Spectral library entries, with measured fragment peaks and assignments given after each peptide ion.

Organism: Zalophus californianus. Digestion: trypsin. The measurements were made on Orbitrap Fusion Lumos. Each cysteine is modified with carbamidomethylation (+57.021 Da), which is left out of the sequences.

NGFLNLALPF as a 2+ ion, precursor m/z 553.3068
104.0528 = 25 / 110.0709 = 27 / 115.0865 = 11 / 120.0804 = 193 Imm-F / 123.0804 = 14 / 129.1018 = 38
130.0654 = 14 / 130.0863 = 15 / 133.0857 = 24 / 136.0753 = 55 / 136.0850 = 12 / 146.0630 = 83
147.1127 = 19 / 155.0811 = 13 / 159.0919 = 21 / 166.0857 = 70 y1 / 169.1339 = 15 / 172.0715 = 28 b2
174.0440 = 17 / 174.0580 = 239 / 175.1185 = 30 / 183.1490 = 39 / 185.1280 = 20 / 187.0914 = 19
187.1073 = 271 / 197.1279 = 16 / 199.1806 = 12 / 200.1396 = 14 / 210.0389 = 10 / 211.1450 = 24
215.1027 = 72 / 217.1338 = 29 / 227.1765 = 15 / 228.1342 = 67 / 233.1641 = 12 / 240.1341 = 16
260.1056 = 14 / 263.1391 = 999 y2 / 265.1550 = 51 / 265.9209 = 10 / 272.1729 = 13 / 282.1455 = 13
283.1438 = 16 / 289.0856 = 528 / 293.1869 = 11 / 296.1968 = 11 / 299.1721 = 55 int. NLA / 302.1129 = 15 b3-NH3
313.2209 = 12 / 318.1808 = 16 int. GFL / 319.1404 = 107 b3 / 327.1687 = 13 / 341.2188 = 55 int. LNL / 342.1460 = 17
360.1596 = 87 / 367.2339 = 28 / 373.1604 = 16 / 376.2215 = 28 y3 / 387.2032 = 35 / 388.1530 = 28
394.2106 = 11 / 395.2255 = 16 / 412.2556 = 23 int. LNLA / 413.2158 = 17 / 415.1977 = 25 b4-NH3 / 432.2260 = 28 b4
441.2177 = 14 / 469.2845 = 16 / 475.2650 = 12 / 484.2187 = 16 / 486.2383 = 22 / 492.2942 = 14
500.2866 = 17 / 512.2137 = 23 / 529.2402 = 35 b5-NH3 / 546.2698 = 30 b5 / 555.2569 = 19 / 571.3157 = 15
583.2527 = 37 / 597.3030 = 24 / 599.3170 = 25 / 600.2782 = 17 / 614.3293 = 15 / 617.3276 = 15
625.3013 = 23 / 642.3269 = 34 b6-NH3 / 659.3479 = 45 b6 / 668.3407 = 51 / 685.3668 = 35 / 692.3787 = 21
695.3558 = 16 / 696.3368 = 50 / 712.3938 = 23 / 713.3649 = 57 b7-NH3 / 730.3862 = 35 b7 / 731.3994 = 23
827.4668 = 18 / 879.4802 = 14 / 894.4236 = 23
Match probability: 99%

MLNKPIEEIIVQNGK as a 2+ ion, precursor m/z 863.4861
147.1124 = 310 y1 / 155.0814 = 139 / 157.0967 = 80 / 159.0913 = 148 / 167.0813 = 107 / 172.1156 = 145
175.1188 = 294 / 183.1483 = 124 / 184.1087 = 87 / 185.0926 = 86 / 195.0886 = 111 / 197.1295 = 85
198.1244 = 108 / 199.1810 = 88 / 201.1233 = 121 / 204.1341 = 251 y2 / 209.0916 = 271 / 211.1454 = 88
216.0980 = 118 / 217.1367 = 774 a2 / 225.1355 = 108 / 226.0823 = 121 / 226.1186 = 834 / 227.1770 = 80
228.1338 = 228 / 238.1194 = 81 / 243.1069 = 168 / 243.1445 = 648 / 245.0764 = 104 / 245.1315 = 490 b2
247.0751 = 193 / 249.1591 = 128 / 253.0922 = 85 / 268.1679 = 101 / 269.1255 = 115 / 283.1396 = 86
287.1385 = 91 / 301.1519 = 155 y3-NH3 / 313.1170 = 115 / 318.1777 = 298 y3 / 319.1590 = 87 / 339.2038 = 194
340.1886 = 185 int. PIE / 356.2281 = 92 int. LNK / 359.1750 = 275 b3 / 362.2438 = 88 / 367.2038 = 121 / 372.1765 = 126 int. IEE
384.1912 = 80 / 403.2300 = 165 / 411.1970 = 83 / 412.1844 = 86 / 428.2247 = 232 y4-H2O / 429.2078 = 326 y4-NH3
446.2359 = 241 y4 / 447.2270 = 112 / 469.2303 = 429 int. PIEE / 470.2396 = 134 b4-NH3 / 479.2488 = 132 / 485.2570 = 85 int. IEEI
487.2675 = 88 b4 / 490.1623 = 104 / 504.2790 = 154 / 545.3032 = 508 y5 / 556.3483 = 137 / 582.3129 = 622 int. PIEEI
591.3148 = 119 / 658.3893 = 224 y6 / 659.3751 = 115 / 692.3600 = 303 / 693.3498 = 95 / 695.3976 = 453 int. PIEEII
791.4238 = 200 / 794.4647 = 147 / 823.4869 = 131 / 854.3810 = 85 / 855.4598 = 86 / 860.4132 = 101
900.5139 = 92 y8 / 901.5230 = 108 / 919.5001 = 81 / 922.5447 = 105 / 955.4941 = 220 b8 / 957.4819 = 127
961.5306 = 342 / 963.4532 = 82 / 1000.5045 = 113 / 1029.5475 = 95 y9 / 1068.5709 = 248 b9 / 1093.5476 = 83
1108.5996 = 227 / 1116.5593 = 150 / 1140.4911 = 190 / 1181.6505 = 150 b10 / 1222.6644 = 234 y11-NH3 / 1239.6924 = 999 y11
1258.6525 = 111 / 1259.6406 = 308 / 1260.6764 = 146 / 1326.7003 = 91
Match probability: 99%